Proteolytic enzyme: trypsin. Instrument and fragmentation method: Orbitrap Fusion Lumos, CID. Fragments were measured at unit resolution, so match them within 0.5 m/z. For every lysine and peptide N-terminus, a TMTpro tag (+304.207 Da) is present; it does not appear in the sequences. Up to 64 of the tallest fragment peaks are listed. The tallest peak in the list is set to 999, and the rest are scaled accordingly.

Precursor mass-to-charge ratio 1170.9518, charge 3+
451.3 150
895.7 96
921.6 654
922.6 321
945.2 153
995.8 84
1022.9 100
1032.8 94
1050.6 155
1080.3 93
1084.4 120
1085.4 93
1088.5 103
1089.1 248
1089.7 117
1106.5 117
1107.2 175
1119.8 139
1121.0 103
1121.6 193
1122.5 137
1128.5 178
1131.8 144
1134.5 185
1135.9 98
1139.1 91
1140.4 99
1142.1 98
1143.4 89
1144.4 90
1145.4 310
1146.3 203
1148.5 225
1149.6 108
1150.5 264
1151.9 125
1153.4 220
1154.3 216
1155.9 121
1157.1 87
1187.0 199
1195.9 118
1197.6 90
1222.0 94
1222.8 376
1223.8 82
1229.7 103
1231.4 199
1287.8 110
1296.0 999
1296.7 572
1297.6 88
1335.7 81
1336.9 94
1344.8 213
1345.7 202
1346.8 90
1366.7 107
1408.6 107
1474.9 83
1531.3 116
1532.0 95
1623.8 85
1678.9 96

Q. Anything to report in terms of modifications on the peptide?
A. No, nothing to report.

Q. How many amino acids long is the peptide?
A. Number of residues: 27.

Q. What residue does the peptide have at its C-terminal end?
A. Lysine, symbol K.

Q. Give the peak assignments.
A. 451.3 y1, 921.6 y5, 1050.6 y6, 1121.6 y7, 1222.8 y8, 1335.7 y9, 1197.6 b9, 1344.8 b10, 895.7 b14^2, 945.2 b15^2, 995.8 b16^2, 1088.5 b18^2, 1145.4 b19^2, 1195.9 b20^2, 1231.4 b21^2, 1296.0 b22^2, 1408.6 b24^2, 1084.4 b8 or y17^2, 922.6 y5 M+1, 1122.5 y7 M+1, 1223.8 y8 M+1, 1345.7 b10 M+1

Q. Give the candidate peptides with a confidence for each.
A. GETHQGIGLFPSNFVTADLTAEPEMIK
Assignment confidence: high, 99%

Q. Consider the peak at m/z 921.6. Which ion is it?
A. Peak at m/z 921.6, assigned y5: the last 5 residues (PEMIK), charge 1+.

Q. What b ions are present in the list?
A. b9, b10, b14, b15, b16, b18, b19, b20, b21, b22 and b24.